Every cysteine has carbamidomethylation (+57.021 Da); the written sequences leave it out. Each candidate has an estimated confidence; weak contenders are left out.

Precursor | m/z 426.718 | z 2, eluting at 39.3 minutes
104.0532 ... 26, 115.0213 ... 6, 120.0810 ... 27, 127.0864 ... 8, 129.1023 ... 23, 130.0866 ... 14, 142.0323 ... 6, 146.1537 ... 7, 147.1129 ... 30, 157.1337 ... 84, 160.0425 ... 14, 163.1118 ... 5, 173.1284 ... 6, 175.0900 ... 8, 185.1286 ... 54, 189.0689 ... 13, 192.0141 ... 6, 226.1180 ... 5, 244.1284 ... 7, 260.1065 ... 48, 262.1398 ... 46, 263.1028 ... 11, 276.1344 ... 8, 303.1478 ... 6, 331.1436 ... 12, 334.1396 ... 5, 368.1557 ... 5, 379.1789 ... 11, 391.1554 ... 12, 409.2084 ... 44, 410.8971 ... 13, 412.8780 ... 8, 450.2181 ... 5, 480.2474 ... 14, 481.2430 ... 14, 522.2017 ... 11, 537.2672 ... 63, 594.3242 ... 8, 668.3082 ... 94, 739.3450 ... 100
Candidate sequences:
- IAMGAFDK (0.99)
PTMs: none | Elemental formula: C38H61N9O11S | Matched intensity: 81% | Bonds covered: 7 of 7 | Residues whose order the peaks leave open: none
Assignments:
m/z 104.0532: Imm-M
m/z 120.0810: Imm-F
m/z 129.1023: y1-H2O
m/z 130.0866: y1-NH3
m/z 147.1129: y1
m/z 157.1337: a2
m/z 185.1286: b2
m/z 189.0689: internal MG
m/z 244.1284: y2-H2O
m/z 260.1065: internal AMG
m/z 262.1398: y2
m/z 263.1028: internal FD
m/z 276.1344: internal GAF
m/z 331.1436: internal AMGA
m/z 334.1396: internal AFD
m/z 409.2084: y3
m/z 480.2474: y4
m/z 537.2672: y5
m/z 668.3082: y6
m/z 739.3450: y7

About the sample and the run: The proteins had been digested by trypsin. The spectra come from Q Exactive, and fragmentation was by HCD.